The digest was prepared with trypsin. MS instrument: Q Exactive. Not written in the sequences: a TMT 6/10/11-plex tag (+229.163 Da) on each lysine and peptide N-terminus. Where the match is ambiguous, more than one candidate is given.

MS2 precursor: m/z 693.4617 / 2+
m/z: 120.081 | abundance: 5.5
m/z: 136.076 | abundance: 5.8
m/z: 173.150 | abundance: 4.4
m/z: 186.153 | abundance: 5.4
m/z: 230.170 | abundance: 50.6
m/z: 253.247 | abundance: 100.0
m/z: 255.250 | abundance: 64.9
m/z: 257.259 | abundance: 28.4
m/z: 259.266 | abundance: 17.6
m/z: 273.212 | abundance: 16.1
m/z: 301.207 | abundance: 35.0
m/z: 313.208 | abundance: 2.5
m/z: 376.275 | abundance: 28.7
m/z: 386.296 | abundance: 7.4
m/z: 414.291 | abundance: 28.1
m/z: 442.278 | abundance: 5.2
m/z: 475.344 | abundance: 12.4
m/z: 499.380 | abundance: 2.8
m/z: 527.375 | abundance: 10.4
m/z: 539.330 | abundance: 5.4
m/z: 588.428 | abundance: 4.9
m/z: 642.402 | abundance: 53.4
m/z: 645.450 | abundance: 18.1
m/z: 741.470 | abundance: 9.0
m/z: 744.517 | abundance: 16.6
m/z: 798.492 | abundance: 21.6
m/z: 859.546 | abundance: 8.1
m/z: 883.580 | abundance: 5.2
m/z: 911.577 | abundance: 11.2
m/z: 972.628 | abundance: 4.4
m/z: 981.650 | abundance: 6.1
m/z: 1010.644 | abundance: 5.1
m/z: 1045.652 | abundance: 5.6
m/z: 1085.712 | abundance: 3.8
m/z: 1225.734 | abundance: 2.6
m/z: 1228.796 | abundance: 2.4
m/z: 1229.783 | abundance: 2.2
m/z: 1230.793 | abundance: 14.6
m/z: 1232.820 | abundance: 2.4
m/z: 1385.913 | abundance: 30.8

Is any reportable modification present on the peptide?
No.

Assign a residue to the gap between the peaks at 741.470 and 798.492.
Peak-to-peak difference 57.022; matches glycine (G), residue mass 57.021.

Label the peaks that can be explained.
376.28 = y1, 475.34 = y2, 588.43 = y3, 645.45 = y4, 744.52 = y5, 859.55 = y6, 972.63 = y7, 1085.71 = y8, 301.21 = b1, 414.29 = b2, 527.38 = b3, 642.40 = b4, 741.47 = b5, 798.49 = b6, 911.58 = b7, 1010.64 = b8, 273.21 = a1, 386.30 = a2, 499.38 = a3, 883.58 = a7, 1385.91 = prec, 230.17 = whole tag

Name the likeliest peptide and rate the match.
ALLDVGLVK - confident

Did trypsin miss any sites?
None were missed.